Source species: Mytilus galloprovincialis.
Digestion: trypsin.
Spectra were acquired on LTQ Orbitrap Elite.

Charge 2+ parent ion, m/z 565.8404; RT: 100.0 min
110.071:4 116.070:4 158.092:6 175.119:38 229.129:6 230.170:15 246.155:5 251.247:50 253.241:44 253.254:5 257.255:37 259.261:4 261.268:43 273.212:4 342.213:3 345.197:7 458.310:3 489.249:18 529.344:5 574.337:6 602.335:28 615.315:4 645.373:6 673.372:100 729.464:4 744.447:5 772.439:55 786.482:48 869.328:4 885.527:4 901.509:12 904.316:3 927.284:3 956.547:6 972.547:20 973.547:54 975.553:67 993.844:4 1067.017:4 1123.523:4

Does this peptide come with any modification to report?
Reportable modification: yes; a TMT 6/10/11-plex tag on the N-terminus.

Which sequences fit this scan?
[TMT6plex]-DGSLAVLAR (99%)

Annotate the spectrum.
175.119 (y1); 246.155 (y2); 458.310 (y4); 529.344 (y5); 729.464 (y7); 786.482 (y8); 345.197 (b1); 489.249 (b3); 602.335 (b4); 673.372 (b5); 772.439 (b6); 885.527 (b7); 158.092 (y1-NH3); 229.129 (y2-NH3); 342.213 (y3-NH3); 574.337 (a4); 645.373 (a5); 744.447 (a6); 230.170 (tag ion)

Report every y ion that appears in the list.
y1, y2, y4, y5, y7 and y8.

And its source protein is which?
Death domain-containing protein (MGAL_10B054177, A0A8B6EY39), residues 47 to 55.